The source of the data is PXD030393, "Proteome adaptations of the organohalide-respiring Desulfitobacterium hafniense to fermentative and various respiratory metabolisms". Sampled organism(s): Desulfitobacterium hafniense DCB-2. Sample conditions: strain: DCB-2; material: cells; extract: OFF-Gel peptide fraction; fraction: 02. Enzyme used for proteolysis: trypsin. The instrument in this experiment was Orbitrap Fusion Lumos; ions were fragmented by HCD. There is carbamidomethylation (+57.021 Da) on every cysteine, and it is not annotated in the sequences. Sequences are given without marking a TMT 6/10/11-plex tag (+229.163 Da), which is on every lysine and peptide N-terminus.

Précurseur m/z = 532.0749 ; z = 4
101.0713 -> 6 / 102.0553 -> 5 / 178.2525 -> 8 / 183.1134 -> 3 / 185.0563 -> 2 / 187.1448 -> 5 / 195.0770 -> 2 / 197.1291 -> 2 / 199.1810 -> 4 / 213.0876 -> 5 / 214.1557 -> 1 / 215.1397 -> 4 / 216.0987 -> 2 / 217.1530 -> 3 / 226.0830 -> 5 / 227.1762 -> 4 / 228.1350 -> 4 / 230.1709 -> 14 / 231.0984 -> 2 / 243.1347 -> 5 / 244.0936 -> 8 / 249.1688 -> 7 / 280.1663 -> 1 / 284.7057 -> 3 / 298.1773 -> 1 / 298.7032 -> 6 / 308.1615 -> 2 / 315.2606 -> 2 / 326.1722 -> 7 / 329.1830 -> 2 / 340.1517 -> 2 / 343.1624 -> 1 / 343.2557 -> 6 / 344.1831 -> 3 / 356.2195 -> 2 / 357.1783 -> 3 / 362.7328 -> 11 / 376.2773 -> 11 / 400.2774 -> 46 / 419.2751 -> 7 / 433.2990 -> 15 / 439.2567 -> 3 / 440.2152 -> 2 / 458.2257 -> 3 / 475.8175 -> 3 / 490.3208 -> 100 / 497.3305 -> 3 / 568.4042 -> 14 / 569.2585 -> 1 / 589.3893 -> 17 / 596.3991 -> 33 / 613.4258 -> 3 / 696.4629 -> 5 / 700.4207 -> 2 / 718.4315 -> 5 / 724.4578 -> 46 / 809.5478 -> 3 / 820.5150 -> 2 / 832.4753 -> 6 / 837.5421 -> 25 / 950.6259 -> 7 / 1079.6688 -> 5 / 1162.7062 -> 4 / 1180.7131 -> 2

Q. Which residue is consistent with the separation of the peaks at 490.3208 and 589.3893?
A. The match is valine (V): gap 99.0685, residue mass 99.0684.

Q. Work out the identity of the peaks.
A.
101.07 immonium Q
102.06 immonium E
187.14 int TL-CO
197.13 int PV
199.18 int LL-CO
213.09 int ET-H2O
215.14 int TL
216.10 int NE-CO
217.15 y(2)++
226.08 int NE-H2O
227.18 int LL
228.14 int VQ
230.17 tag ion
231.10 int ET
243.13 int LE
244.09 int NE
315.26 a(1)
326.17 int LET-H2O
329.18 int TLN
343.16 int NEV
343.26 b(1)
344.18 int LET
356.22 int LLE
357.18 int LNE
376.28 y(1)
400.28 b(2)
433.30 y(2)
458.23 int ETLN
490.32 y(3)
497.33 b(3)
568.40 a(4)
589.39 y(4)
596.40 b(4)
696.46 a(5)
700.42 y(5)-H2O
718.43 y(5)
724.46 b(5)
809.55 a(6)
820.52 b(6)-NH3
832.48 y(6)
837.54 b(6)
950.63 b(7)
1079.67 b(8)
1162.71 b(9)-H2O
1180.71 b(9)

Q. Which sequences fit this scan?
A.
#1 LGPVQLLETLNEVGGK - 99%

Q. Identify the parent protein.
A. Argininosuccinate synthase (argG, B8FWX2), residues 234 to 249.

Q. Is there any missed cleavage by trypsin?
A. None were missed.

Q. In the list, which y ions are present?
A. y1, y2, y3, y4, y5 and y6.